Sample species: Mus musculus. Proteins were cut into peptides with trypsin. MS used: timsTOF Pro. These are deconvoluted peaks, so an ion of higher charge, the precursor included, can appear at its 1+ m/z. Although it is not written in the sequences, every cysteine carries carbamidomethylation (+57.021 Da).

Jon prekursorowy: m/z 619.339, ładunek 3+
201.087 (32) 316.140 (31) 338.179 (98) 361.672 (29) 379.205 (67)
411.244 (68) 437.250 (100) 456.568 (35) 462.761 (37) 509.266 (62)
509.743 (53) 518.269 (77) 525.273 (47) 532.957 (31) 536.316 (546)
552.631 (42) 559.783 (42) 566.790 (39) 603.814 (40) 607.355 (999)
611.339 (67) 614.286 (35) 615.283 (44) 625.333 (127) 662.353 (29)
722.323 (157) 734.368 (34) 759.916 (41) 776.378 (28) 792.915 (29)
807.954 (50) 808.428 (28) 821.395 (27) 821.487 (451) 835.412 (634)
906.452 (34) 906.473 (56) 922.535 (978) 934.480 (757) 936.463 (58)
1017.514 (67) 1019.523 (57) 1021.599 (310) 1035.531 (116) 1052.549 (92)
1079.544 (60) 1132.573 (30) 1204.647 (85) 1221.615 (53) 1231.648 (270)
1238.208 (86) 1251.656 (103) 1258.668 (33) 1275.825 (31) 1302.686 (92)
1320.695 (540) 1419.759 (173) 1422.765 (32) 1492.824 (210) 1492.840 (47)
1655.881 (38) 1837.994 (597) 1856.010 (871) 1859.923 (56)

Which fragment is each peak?
338.179 y(2); 361.672 b(6)++; 379.205 b(3); 411.244 y(6)++; 437.250 y(3); 509.266 b(9)-H2O++; 518.269 b(9)++; 536.316 y(4); 607.355 y(5); 625.333 b(10)++; 722.323 b(6); 759.916 b(13)++; 821.487 y(6); 835.412 b(7); 922.535 y(7); 934.480 b(8); 1017.514 b(9)-H2O; 1021.599 y(8); 1035.531 b(9); 1231.648 b(10)-H2O; 1302.686 b(11)-H2O; 1320.695 b(11); 1419.759 b(12); 1856.010 parent

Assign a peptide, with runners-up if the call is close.
LQHPDMLVTK[hydroxyisobutyryl]AVVYR
Confidence: very likely

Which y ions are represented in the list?
y2, y3, y4, y5, y6, y7 and y8.